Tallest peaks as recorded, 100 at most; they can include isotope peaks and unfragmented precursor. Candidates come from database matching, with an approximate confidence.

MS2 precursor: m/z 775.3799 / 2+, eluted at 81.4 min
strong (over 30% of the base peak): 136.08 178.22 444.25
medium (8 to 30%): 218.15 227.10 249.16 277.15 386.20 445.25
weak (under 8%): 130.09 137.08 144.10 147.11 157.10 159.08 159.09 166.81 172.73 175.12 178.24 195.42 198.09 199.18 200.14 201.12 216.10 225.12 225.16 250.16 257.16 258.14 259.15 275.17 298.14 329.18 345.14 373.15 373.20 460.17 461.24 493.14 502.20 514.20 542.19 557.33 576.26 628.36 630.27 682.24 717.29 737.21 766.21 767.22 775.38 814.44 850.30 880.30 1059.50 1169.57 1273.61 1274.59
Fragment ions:
y1 +K 147.11
y2 +A 218.15
y4 +PE 444.25
y5 +I 557.33
y6 +A 628.36
y7 +W 814.44
y11 1273.61
b2 +YL 277.15
y1-NH3 130.09
y2-H2O 200.14
y2-NH3 201.12
y3-H2O 329.18
a2 249.16
prec^2 775.38
internal SQ-H2O 198.09
internal SQ 216.10
internal PE 227.10
internal PEA 298.14
internal SQE 345.14
internal SQED 460.17
internal EDWA 502.20
imm Y 136.08
imm W 159.09
imm Y+i 137.08
a2+i 250.16
y4+i 445.25
Proposed peptides:
- YLSQEDWAIPEAK | 99%
PTMs: none
Formula: C71H104N16O23
Calculated monoisotopic mass: 1548.7460 Da
Precursor mass error: -0.5 ppm
Explained intensity: 53%
Bond coverage: 7 of 12
Precursor neutral mass: 1548.745 Da
Residues the ladder does not order: Y1-L2, S3-D6, P10-E11

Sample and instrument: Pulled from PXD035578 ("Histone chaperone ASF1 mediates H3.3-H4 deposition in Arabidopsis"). Sampled organism(s): Arabidopsis thaliana. Experimental condition: strain: Col-0; method: IP-MS, 140 min gradient, Orbitrap. The proteins were cleaved with trypsin. Method used for fragmentation: HCD.